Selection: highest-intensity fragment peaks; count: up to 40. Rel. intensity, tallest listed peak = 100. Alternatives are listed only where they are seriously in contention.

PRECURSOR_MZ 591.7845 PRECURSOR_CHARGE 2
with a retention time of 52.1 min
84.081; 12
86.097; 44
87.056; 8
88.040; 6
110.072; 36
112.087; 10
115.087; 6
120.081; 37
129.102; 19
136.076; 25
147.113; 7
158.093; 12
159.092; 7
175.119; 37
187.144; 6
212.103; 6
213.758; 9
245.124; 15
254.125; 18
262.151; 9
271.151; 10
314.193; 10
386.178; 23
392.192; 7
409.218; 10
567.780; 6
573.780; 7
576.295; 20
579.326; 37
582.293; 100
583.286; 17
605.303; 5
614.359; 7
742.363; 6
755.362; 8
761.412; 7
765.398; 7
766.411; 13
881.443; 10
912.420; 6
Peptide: NRDW[Dioxidation]GIFSR
Estimated probability: 90%
Other candidates: none
Modifications: dioxidation on W4
Calculated monoisotopic mass: 1181.5578 Da
Precursor mass error: -2.8 ppm
Cleavages seen: 6 of 8
Peak assignments: 86.097 is Imm-L/I; 87.056 is a_1+; 88.040 is Imm-D; 112.087 is Imm-R-NH3; 120.081 is Imm-F; 158.093 is y_1-NH3+; 159.092 is Imm-W; 175.119 is y_1+; 245.124 is y_2-NH3+; 254.125 is b_2-NH3+; 262.151 is y_2+; 271.151 is b_2+; 386.178 is b_3+; 392.192 is y_3-NH3+; 409.218 is y_3+; 579.326 is y_5+; 912.420 is y_7+

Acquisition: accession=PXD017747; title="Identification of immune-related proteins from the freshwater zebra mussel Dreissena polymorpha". The biological material was derived from Dreissena polymorpha. The study looks for immune proteins of the zebra mussel Dreissena polymorpha by exposing pooled hemolymph ex vivo for 4 h to the protozoan Cryptosporidium parvum or to RNA poly I:C (a virus mimic), against unexposed controls. Hemocytes and plasma were analysed separately by label-free shotgun proteomics, with five replicates per condition and compartment. Proteolysis was carried out with trypsin. The data come from Q Exactive HF.